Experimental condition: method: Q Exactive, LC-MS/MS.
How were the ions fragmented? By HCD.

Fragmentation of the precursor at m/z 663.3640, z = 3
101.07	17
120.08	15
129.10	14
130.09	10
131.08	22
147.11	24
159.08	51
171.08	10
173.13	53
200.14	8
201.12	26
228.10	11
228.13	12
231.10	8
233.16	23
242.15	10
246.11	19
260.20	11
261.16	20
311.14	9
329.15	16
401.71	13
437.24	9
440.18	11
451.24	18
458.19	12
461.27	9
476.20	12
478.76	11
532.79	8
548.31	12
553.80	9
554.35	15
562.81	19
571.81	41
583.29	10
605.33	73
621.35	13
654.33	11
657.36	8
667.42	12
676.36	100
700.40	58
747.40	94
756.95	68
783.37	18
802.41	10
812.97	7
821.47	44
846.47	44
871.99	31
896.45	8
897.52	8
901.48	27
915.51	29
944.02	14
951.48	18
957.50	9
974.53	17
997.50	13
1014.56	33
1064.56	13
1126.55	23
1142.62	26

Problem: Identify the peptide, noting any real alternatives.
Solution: {"TGSTEIGRVIQVAAGSSNLK": "near certain"}

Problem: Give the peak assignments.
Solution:
* 101.07 = immonium Q
* 129.10 = y1-H2O
* 130.09 = y1-NH3
* 131.08 = a2
* 147.11 = y1
* 159.08 = b2
* 200.14 = int(QV-CO)
* 228.10 = b3-H2O
* 228.13 = int(QV)
* 231.10 = int(TE)
* 242.15 = int(IQ)
* 246.11 = b3
* 260.20 = y2
* 329.15 = b4-H2O
* 401.71 = b8(2+)
* 451.24 = b9(2+)
* 458.19 = b5-H2O
* 461.27 = y4
* 476.20 = b5
* 478.76 = y10-H2O(2+)
* 548.31 = y5
* 562.81 = b11-H2O(2+)
* 571.81 = b11(2+)
* 605.33 = y6
* 621.35 = b12(2+)
* 657.36 = prec-H2O(3+)
* 676.36 = y7
* 700.40 = y14(2+)
* 747.40 = y8
* 756.95 = y15(2+)
* 802.41 = b8
* 821.47 = y16(2+)
* 846.47 = y9
* 871.99 = y17(2+)
* 901.48 = b9
* 915.51 = y18(2+)
* 944.02 = y19(2+)
* 957.50 = y10-NH3
* 974.53 = y10
* 1014.56 = b10
* 1142.62 = b11

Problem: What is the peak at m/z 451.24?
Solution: The peak at m/z 451.24 is assigned to b9(2+), which represents the first 9 residues (TGSTEIGRV), charge 2+.

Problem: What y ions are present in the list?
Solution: y1, y2, y4, y5, y6, y7, y8, y9, y10, y14, y15, y16, y17, y18 and y19.